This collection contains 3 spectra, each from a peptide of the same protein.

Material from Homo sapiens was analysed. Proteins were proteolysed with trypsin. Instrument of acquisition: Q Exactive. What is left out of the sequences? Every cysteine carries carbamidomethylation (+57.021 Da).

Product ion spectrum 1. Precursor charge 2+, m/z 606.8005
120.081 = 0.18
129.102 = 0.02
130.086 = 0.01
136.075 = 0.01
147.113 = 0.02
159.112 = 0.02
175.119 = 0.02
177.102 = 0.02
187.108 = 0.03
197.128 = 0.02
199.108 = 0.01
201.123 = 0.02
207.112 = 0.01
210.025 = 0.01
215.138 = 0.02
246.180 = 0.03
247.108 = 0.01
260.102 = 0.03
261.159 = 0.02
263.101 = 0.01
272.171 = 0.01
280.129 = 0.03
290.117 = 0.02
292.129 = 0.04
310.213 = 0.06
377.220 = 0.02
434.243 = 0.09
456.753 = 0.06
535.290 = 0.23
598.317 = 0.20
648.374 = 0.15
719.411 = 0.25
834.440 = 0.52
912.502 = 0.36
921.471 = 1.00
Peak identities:
ion	m/z
y9	921.471
y8	834.440
y7	719.411
y5	535.290
immonium F	120.081
y6	648.374
y4	434.243
b3	292.129
y2	246.180
y3	377.220
int. LT	215.138
y1	147.113
int. TGM	290.117
int. LT-H2O	197.128
y1-H2O	129.102
y1-NH3	130.086
Candidate: SGFSDALTGMVK
Confidence: 99%

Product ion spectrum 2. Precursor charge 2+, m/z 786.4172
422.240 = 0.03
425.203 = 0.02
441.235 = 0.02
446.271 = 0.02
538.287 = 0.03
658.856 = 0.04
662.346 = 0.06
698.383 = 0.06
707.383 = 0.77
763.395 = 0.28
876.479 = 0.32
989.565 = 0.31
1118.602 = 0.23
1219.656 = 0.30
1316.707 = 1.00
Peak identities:
ion	m/z
y12	1316.707
y13++	707.383
y8	876.479
y9	989.565
y11	1219.656
y7	763.395
y10	1118.602
y13-H2O++	698.383
y6	662.346
y12++	658.856
int. PPTEL	538.287
int. PPTE	425.203
y4	446.271
int. PTEL	441.235
Candidate: TGPPTELITSEVTAR
Confidence: 99%

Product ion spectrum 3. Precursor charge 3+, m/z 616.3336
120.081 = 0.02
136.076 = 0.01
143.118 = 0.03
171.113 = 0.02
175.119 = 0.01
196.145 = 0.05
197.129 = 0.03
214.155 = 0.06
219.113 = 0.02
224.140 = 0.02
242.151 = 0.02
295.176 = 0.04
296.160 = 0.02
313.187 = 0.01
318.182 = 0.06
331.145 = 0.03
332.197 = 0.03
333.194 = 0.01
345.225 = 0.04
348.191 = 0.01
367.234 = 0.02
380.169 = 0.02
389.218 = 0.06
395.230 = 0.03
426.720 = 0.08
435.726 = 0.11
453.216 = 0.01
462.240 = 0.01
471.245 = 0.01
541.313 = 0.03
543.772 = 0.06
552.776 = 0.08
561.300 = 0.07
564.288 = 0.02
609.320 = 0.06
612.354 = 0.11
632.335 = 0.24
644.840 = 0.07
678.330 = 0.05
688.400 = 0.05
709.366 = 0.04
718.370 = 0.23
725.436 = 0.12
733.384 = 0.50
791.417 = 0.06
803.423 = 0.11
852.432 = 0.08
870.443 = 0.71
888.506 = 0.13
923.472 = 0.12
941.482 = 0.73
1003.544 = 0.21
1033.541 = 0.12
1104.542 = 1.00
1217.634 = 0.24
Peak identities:
ion	m/z
y10	1104.542
y9	941.482
y8	870.443
y7	733.384
y11	1217.634
y6	632.335
y13++	718.370
b8-H2O	888.506
y9-H2O	923.472
b7-H2O	725.436
y8++	435.726
b6-H2O	612.354
y15++	803.423
y10++	552.776
y8-H2O++	426.720
y8-H2O	852.432
y5	561.300
y12++	644.840
a2	214.155
int. AVF	318.182
y11++	609.320
y10-H2O++	543.772
int. AVFA	389.218
y13-H2O++	709.366
b3-H2O	295.176
y3	345.225
int. AV-CO	143.118
int. FAI	332.197
b4-NH3	395.230
b5-H2O	541.313
int. FA	219.113
b2	242.151
int. AV	171.113
b3-NH3	296.160
immonium F	120.081
b2-H2O	224.140
b3	313.187
y9-H2O++	462.240
y1	175.119
int. AIY	348.191
y9++	471.245
immonium Y	136.076
Candidate: QIAVFAIYAHTASEGLR
Confidence: 99%

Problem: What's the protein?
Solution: Collagen alpha-1(XIV) chain (COL14A1, Q05707).